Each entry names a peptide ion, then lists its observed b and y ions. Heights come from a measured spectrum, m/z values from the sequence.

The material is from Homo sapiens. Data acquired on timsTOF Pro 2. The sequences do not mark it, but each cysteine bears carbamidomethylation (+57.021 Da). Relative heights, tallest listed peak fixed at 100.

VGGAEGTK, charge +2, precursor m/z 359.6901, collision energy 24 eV
248.160[24] [y2]
305.182[40] [y3]
414.198[25] [b5]
434.225[5] [y4]
505.262[10] [y5]
562.283[22] [y6]
619.305[100] [y7]

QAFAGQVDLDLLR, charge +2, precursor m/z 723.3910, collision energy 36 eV
347.171[100] [b3]
401.287[79] [y3]
418.208[35] [b4]
475.230[89] [b5]
516.314[17] [y4]
603.289[49] [b6]
629.398[36] [y5]
702.357[54] [b7]
744.425[97] [y6]
817.384[44] [b8]
843.493[94] [y7]
971.552[44] [y8]
1028.573[16] [y9]
1099.611[17] [y10]
1246.679[35] [y11]

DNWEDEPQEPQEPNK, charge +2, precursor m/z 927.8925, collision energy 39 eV
261.156[62] [y2]
358.208[87] [y3]
416.156[59] [b3]
487.251[55] [y4]
545.199[100] [b4]
615.310[14] [y5]
660.226[14] [b5]
712.362[85] [y6]
789.269[100] [b6]
841.405[32] [y7]
969.464[26] [y8]
1066.516[42] [y9]
1143.422[64] [b9]
1195.559[14] [y10]
1310.586[32] [y11]
1439.629[14] [y12]

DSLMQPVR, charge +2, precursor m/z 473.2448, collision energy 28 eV
203.066[5] [b2]
316.150[8] [b3]
371.240[82] [y3]
447.191[4] [b4]
499.299[50] [y4]
575.249[9] [b5]
630.339[100] [y5]
743.423[35] [y6]
830.455[4] [y7]

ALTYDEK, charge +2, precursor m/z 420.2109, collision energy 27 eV
276.155[18] [y2]
391.182[100] [y3]
554.246[95] [y4]
655.293[95] [y5]
768.377[46] [y6]

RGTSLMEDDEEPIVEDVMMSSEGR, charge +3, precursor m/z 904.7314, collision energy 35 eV
535.247[42] [y5]
567.740[67] [b10++]
570.737[78] [y10++]
620.271[24] [y11++]
646.334[24] [b6]
666.288[12] [y6]
680.788[53] [b12++]
725.339[56] [y13++]
737.330[12] [b13++]
775.377[17] [b7]
786.864[94] [b14++]
797.328[74] [y7]
851.385[31] [b15++]
896.396[56] [y8]
908.899[100] [b16++]
958.433[49] [b17++]
1011.423[15] [y9]
1023.953[48] [b18++]
1089.474[25] [b19++]
1132.990[53] [b20++]
1140.466[24] [y10]
1239.534[49] [y11]
1263.516[14] [b11]

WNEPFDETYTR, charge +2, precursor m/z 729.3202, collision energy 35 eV
276.167[44] [y2]
301.130[93] [b2]
430.172[91] [b3]
439.230[43] [y3]
540.278[53] [y4]
669.320[81] [y5]
784.347[59] [y6]
789.320[38] [b6]
931.416[36] [y7]
1028.468[100] [y8]
1157.511[34] [y9]
1271.554[8] [y10]

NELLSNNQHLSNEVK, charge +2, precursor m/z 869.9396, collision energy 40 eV
244.093[60] [b2]
246.181[92] [y2]
357.177[92] [b3]
375.224[100] [y3]
470.261[98] [b4]
489.267[48] [y4]
576.299[50] [y5]
671.336[21] [b6]
689.383[54] [y6]
785.379[92] [b7]
826.442[40] [y7]
913.437[21] [b8]
1068.543[79] [y9]
1163.580[62] [b10]
1269.618[44] [y11]
1364.655[19] [b12]

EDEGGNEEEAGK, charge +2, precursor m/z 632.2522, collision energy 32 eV
204.134[20] [y2]
245.077[89] [b2]
275.171[55] [y3]
374.119[20] [b3]
404.214[67] [y4]
533.257[100] [y5]
602.205[22] [b6]
662.299[67] [y6]
731.248[10] [b7]
776.342[46] [y7]
833.364[38] [y8]
890.385[66] [y9]
989.333[18] [b9]
1019.428[37] [y10]
1117.392[10] [b11]
1134.455[38] [y11]

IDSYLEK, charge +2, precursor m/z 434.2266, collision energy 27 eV
276.155[100] [y2]
316.150[61] [b3]
389.239[77] [y3]
479.214[85] [b4]
552.303[31] [y4]
639.335[59] [y5]
754.362[53] [y6]

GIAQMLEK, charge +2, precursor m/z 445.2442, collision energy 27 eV
242.150[27] [b3]
276.155[44] [y2]
389.239[45] [y3]
501.249[15] [b5]
520.280[19] [y4]
648.339[26] [y5]
719.376[100] [y6]
743.376[15] [b7]
832.460[8] [y7]

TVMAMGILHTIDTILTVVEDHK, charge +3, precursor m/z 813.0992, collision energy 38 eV
403.201[21] [b4]
414.217[9] [y7++]
470.759[100] [y8++]
528.241[40] [y4]
627.310[9] [y5]
692.852[45] [b13++]
726.378[21] [y6]
810.933[62] [y14++]
827.426[19] [y7]
940.510[9] [y8]
1053.567[31] [y19++]